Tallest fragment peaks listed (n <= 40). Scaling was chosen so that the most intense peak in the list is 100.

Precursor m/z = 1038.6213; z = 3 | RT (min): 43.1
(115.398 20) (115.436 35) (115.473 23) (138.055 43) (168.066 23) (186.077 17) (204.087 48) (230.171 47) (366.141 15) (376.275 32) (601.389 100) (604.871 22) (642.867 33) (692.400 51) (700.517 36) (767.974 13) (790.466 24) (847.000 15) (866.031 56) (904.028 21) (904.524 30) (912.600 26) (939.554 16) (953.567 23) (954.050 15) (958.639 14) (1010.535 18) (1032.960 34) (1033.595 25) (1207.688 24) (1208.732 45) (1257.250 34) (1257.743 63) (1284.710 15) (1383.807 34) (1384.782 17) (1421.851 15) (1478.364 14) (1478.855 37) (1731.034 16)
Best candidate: (tmt)-LK(tmt)PDEGGEVPVLNVSYK(tmt)PQK(tmt), 99%
Formula: C131[13C]16H241N29[15N]4O39 | Calculated mass: 3112.8308 Da | Share of listed intensity explained: 69% | Bonds covered: 11 of 19 | Protein match: ATP-binding cassette sub-family E member 1 (Abce1, A6IYH8) | Residues: 396-415 | Species: Rattus norvegicus | Observed mass: 3112.842 Da | Order not shown by the fragments: L1-K2, P3-D4, E5-E8, P10-V11, S15-Y16, P18-Q19
Fragment annotation:
- 601.39: y3
- 1257.74: b17++ isotope
- 866.03: y11++
- 692.40: b9++
- 230.17: whole tag
- 1208.73: y6
- 700.52: b2
- 1383.81: b9
- 1257.25: b17++
- 1032.96: precursor-NH3+++
- 642.87: b8++
- 376.28: y1
- 904.52: b13++ isotope
- 912.60: b4
- 790.47: b11++
- 1207.69: y18++
- 953.57: b14++
- 604.87: y6++
- 904.03: b13++
- 1731.03: y11
- 1284.71: b8
- 847.00: b12++
- 1421.85: y8
- 958.64: y4
- 767.97: y9++

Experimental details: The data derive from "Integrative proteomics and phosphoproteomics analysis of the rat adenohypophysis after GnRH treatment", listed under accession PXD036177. The sample analysed here came from Rattus norvegicus. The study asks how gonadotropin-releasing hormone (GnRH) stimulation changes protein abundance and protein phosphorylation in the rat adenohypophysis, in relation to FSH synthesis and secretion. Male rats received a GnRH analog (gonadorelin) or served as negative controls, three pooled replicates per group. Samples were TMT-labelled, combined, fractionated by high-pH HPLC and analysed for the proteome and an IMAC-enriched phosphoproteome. Peptides were produced with trypsin as the protease. Instrument: Q Exactive HF; fragmentation: HCD.